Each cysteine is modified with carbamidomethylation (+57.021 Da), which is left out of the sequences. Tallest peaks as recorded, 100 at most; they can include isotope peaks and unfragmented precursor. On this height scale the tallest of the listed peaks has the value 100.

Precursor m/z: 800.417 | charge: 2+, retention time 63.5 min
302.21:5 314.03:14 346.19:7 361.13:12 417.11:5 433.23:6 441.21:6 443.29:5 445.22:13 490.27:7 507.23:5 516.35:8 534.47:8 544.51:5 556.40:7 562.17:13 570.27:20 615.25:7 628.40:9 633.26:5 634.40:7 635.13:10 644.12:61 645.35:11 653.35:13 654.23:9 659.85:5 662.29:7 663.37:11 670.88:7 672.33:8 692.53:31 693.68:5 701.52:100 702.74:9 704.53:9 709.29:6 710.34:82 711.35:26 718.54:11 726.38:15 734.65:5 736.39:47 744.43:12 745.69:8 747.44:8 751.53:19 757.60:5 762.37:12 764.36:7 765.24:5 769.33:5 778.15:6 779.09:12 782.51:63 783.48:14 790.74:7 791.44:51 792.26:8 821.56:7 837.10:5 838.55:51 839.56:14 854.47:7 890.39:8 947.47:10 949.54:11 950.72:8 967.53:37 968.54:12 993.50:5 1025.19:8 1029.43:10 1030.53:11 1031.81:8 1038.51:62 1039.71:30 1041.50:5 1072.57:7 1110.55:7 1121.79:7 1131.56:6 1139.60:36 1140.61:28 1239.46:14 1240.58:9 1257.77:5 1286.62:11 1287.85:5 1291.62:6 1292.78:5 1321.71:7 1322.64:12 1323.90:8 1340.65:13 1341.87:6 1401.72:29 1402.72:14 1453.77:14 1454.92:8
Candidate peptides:
1. VVDFTAEKGYETLK (very high, 99%)
Molecular formula: C73H114N16O24; Monoisotopic mass: 1598.8192 Da; Bonds covered: 12 of 13; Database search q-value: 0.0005; Source protein: Aminopeptidase (HNR31_001884, A0A7W0C037); Measured neutral mass: 1598.819 Da; Order not shown by the fragments: none
Marked peaks: b3 (314.03), y3 (361.13), a4 (433.23), b4-H2O (443.29), y4 (490.27), b5 (562.17), y10(2+) (570.27), b6-H2O (615.25), b6 (633.26), y11(2+) (644.12), y5 (653.35), y12(2+) (701.52), y6 (710.34), y6 M+1 (711.35), b7-H2O (744.43), b7 (762.37), p-H2O(2+) (791.44), y7-NH3 (821.56), y7 (838.55), y7 M+1 (839.56), b8 (890.39), b9 (947.47), y8-H2O (949.54), y8-H2O M+1 (950.72), y8 (967.53), y8 M+1 (968.54), y9 (1038.51), b10 (1110.55), y10 (1139.60), y10 M+1 (1140.61), b11 (1239.46), b11 M+1 (1240.58), y11 (1286.62), b12-H2O (1322.64), b12 (1340.65), y12 (1401.72), y12 M+1 (1402.72), b13 (1453.77), b13 M+1 (1454.92)

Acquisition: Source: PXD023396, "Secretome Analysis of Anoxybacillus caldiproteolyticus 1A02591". The sample was obtained from Thermaerobacillus caldiproteolyticus. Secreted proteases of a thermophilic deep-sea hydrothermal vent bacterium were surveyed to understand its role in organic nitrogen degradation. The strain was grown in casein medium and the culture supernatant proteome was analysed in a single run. The sample: strain: 1A02591; material: culture supernatant (secretome); medium: casein medium (0.3% casein, 0.2% yeast extract, artificial seawater, pH 7.5); time: 12 h growth at 55°C; extract: TCA/acetone precipitated proteins, trypsin digest; genome: JAEILW000000000. The peptides come from proteins digested with trypsin. Instrument and fragmentation method: LTQ Orbitrap Elite, CID. Fragment m/z values are accurate only to about 0.5.